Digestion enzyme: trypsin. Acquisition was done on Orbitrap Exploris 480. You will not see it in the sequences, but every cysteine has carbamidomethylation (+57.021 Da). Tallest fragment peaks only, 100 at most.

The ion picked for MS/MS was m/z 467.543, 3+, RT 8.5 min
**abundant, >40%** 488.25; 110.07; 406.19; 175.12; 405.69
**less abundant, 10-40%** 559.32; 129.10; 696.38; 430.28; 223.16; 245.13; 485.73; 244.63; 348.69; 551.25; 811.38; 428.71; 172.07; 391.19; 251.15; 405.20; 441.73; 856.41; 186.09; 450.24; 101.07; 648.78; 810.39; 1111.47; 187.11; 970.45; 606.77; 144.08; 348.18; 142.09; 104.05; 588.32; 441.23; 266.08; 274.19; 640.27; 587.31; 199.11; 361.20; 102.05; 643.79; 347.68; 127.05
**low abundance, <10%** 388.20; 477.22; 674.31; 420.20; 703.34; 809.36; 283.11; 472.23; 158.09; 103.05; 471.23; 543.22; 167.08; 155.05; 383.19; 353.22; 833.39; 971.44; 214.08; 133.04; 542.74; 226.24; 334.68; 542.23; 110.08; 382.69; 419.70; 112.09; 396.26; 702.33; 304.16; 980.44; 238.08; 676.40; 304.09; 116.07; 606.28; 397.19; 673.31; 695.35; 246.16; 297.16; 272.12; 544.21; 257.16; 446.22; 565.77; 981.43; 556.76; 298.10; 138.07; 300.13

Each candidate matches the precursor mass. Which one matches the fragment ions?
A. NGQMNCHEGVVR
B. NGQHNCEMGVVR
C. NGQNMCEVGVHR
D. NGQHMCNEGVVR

NGQMNCHEGVVR (A). The counts of b and y ions that match are 14 for A, 7 for B, 9 for C and 9 for D.

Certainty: 0.99
Peak identities:
101.07 → immonium Q
102.05 → immonium E
104.05 → immonium M
110.07 → immonium H
112.09 → immonium R-NH3
133.04 → immonium C(cam)
144.08 → a2
155.05 → b2-NH3
158.09 → y1-NH3
172.07 → b2
175.12 → y1
257.16 → y2-NH3
274.19 → y2
283.11 → b3-NH3
300.13 → b3
348.69 → y6²⁺
419.70 → y7-H2O²⁺
420.20 → y7-NH3²⁺
428.71 → y7²⁺
430.28 → y4
477.22 → y8-NH3²⁺
485.73 → y8²⁺
542.74 → y9-NH3²⁺
551.25 → y9²⁺
559.32 → y5
606.28 → y10-H2O²⁺
606.77 → y10-NH3²⁺
643.79 → y11²⁺
696.38 → y6
856.41 → y7
970.45 → y8